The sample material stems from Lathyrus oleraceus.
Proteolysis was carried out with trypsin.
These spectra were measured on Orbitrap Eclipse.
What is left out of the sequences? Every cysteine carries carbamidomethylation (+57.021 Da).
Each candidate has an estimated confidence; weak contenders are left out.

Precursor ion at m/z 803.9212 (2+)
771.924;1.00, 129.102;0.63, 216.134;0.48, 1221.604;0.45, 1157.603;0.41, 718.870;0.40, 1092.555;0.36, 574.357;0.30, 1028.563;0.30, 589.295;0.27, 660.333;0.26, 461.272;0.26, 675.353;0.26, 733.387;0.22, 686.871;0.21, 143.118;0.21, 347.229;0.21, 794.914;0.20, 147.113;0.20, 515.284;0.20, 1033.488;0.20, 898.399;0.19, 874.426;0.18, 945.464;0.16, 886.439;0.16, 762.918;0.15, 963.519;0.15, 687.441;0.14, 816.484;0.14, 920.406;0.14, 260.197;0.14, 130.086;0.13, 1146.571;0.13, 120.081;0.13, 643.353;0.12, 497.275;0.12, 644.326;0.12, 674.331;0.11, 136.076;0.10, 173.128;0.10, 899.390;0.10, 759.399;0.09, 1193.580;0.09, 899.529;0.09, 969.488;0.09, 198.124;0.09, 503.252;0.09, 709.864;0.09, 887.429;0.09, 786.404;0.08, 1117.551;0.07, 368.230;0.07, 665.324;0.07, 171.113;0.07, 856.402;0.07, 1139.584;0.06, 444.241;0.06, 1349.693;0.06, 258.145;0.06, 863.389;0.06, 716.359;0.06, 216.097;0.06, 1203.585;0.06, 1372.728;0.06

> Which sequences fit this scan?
{"GLSKEEM[+15.9949]EILNSLK": "99%"}

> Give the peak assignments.
129.102 y1-H2O+
130.086 y1-NH3+
143.118 a2+
147.113 y1+
171.113 b2+
198.124 int SK-H2O
216.134 int SK
258.145 b3+
260.197 y2+
347.229 y3+
368.230 b4-H2O+
444.241 y4-NH3+
461.272 y4+
497.275 b5-H2O+
503.252 int M[+15.9949]EIL
515.284 b5+
574.357 y5+
643.353 y11-CH4SO++
644.326 b6+
665.324 b12-H2O++
674.331 b12++
675.353 y11++
686.871 y12-CH4SO++
687.441 y6+
709.864 y12-H2O++
718.870 y12++
771.924 precursor-CH4SO++
794.914 precursor-H2O++
816.484 y7+
856.402 b8-CH4SO+
920.406 b8+
963.519 y8+
969.488 b9-CH4SO+
1028.563 y9-CH4SO+
1033.488 b9+
1092.555 y9+
1146.571 b10+
1157.603 y10-CH4SO+
1203.585 y10-H2O+
1221.604 y10+
1349.693 y11+
1372.728 y12-CH4SO+

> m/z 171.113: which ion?
Peak at m/z 171.113, assigned b2+: the first 2 residues (GL), charge 1+.

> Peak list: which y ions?
y1, y2, y3, y4, y5, y6, y7, y8, y9, y10, y11 and y12.